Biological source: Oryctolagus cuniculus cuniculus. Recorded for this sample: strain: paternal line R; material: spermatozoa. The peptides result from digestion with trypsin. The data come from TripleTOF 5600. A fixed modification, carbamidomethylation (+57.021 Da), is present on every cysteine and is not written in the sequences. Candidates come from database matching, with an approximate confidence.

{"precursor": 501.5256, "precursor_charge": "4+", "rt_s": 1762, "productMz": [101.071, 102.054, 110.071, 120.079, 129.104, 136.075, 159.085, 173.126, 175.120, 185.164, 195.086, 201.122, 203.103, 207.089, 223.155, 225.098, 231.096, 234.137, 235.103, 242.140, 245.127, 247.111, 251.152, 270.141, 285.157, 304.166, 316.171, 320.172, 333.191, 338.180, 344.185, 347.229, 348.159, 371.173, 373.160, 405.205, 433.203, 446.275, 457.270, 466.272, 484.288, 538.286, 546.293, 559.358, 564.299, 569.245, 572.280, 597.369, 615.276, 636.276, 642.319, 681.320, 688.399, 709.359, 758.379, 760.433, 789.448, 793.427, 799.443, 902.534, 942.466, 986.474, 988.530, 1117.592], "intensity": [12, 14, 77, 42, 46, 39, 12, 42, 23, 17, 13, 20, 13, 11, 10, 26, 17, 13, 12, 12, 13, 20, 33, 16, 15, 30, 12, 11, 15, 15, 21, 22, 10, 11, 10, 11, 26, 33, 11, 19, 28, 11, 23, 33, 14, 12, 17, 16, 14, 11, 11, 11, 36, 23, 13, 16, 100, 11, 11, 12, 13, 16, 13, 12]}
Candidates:
1. LSSLQAGTKEDLYLHSLK - fairly confident, 90%
Elemental formula: C89H147N23O29
Intensity explained: 30%
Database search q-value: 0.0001
Fragment ions: 110.07 -> imm. H, 173.13 -> a(2), 136.08 -> imm. Y, 484.29 -> y(4), 347.23 -> y(3), 201.12 -> b(2), 466.27 -> y(4)-H2O, 597.37 -> y(5), 270.14 -> b(3)-H2O, 760.43 -> y(6), 338.18 -> internal LHS, 102.05 -> imm. E, 234.14 -> y(4)-NH3++, 988.53 -> y(8), 101.07 -> imm. Q, 1117.59 -> y(9), 793.43 -> y(14)-NH3++, 320.17 -> internal LHS-H2O